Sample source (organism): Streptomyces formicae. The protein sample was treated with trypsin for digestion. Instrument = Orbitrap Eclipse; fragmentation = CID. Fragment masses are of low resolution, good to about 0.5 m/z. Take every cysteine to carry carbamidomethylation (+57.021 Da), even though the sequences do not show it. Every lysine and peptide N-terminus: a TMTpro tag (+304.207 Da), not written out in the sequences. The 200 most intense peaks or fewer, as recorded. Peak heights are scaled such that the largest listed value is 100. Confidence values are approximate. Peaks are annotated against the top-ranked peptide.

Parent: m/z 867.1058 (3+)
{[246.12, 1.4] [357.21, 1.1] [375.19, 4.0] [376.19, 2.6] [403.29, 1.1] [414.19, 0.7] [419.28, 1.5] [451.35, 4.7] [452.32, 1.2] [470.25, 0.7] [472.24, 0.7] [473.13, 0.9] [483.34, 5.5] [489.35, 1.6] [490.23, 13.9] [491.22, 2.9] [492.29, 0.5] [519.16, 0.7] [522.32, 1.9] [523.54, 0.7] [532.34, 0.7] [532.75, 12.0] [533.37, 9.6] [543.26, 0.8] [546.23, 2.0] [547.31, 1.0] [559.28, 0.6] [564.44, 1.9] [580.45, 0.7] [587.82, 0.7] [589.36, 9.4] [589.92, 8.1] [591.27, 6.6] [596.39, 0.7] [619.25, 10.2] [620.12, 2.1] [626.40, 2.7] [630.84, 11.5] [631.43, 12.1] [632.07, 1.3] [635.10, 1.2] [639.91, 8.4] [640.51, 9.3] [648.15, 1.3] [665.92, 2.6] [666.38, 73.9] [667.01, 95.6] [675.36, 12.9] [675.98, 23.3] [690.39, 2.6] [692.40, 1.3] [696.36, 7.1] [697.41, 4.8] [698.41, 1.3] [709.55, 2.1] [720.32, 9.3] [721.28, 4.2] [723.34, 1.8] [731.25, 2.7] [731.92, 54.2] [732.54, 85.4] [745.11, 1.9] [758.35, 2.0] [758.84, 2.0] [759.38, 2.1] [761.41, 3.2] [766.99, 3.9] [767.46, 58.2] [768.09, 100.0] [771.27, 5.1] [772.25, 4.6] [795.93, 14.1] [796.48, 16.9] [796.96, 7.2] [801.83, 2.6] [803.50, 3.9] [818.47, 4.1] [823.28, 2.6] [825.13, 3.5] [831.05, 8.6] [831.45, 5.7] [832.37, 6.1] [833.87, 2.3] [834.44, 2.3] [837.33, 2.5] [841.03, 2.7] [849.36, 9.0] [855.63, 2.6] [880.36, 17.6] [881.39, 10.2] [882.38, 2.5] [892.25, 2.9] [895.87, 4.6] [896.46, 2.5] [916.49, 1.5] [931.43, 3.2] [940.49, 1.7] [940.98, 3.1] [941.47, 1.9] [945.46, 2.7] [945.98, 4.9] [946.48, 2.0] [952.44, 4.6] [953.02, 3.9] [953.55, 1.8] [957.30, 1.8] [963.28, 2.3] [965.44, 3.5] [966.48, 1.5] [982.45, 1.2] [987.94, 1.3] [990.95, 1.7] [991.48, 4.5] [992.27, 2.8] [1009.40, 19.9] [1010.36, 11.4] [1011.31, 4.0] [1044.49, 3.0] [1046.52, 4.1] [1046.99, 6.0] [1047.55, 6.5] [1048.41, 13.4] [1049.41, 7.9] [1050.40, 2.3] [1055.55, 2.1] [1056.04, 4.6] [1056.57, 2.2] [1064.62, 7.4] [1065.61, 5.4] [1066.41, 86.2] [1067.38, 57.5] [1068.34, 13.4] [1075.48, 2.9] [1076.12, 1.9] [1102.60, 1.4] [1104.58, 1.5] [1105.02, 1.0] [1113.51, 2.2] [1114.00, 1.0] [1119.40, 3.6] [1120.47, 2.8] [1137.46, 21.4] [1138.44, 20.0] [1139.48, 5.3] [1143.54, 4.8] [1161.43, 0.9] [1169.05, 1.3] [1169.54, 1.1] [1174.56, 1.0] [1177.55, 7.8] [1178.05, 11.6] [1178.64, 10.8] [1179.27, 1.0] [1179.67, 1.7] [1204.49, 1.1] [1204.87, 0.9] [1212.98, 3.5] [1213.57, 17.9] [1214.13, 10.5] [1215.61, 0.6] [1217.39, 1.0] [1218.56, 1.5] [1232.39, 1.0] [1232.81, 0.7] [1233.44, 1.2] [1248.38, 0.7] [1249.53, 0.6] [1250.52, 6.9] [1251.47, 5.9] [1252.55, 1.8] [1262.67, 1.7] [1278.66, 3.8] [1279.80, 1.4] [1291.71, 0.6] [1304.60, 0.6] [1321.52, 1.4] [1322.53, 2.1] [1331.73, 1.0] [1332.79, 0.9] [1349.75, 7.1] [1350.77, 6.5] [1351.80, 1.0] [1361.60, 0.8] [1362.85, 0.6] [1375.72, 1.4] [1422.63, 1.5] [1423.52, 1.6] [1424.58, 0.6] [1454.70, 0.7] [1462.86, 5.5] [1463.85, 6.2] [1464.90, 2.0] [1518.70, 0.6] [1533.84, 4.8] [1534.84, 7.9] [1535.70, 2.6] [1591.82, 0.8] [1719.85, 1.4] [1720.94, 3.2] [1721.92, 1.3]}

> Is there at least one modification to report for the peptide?
Negative.

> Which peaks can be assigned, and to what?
{"375.19": "y3", "490.23": "y4", "491.22": "y4 isotope", "589.36": "b8++", "619.25": "y5", "620.12": "y5 isotope", "639.91": "b9++", "666.38": "b10-H2O++", "675.36": "b10++", "709.55": "b4", "720.32": "y6", "721.28": "y6 isotope", "731.92": "b11++", "767.46": "b12++", "795.93": "b13++", "880.36": "y7", "881.39": "y7 isotope", "945.98": "y17++", "1009.40": "y8", "1010.36": "y8 isotope", "1048.41": "y9-H2O", "1064.62": "b7", "1065.61": "b7 isotope", "1066.41": "y9", "1067.38": "y9 isotope", "1119.40": "y10-H2O", "1137.46": "y10", "1178.05": "b19++", "1213.57": "b20++", "1250.52": "y11", "1251.47": "y11 isotope", "1278.66": "b9", "1279.80": "b9 isotope", "1349.75": "b10", "1350.77": "b10 isotope", "1462.86": "b11", "1463.85": "b11 isotope", "1533.84": "b12"}

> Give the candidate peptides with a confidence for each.
  ALGYQQVLTALAGECTEDEAR, almost certain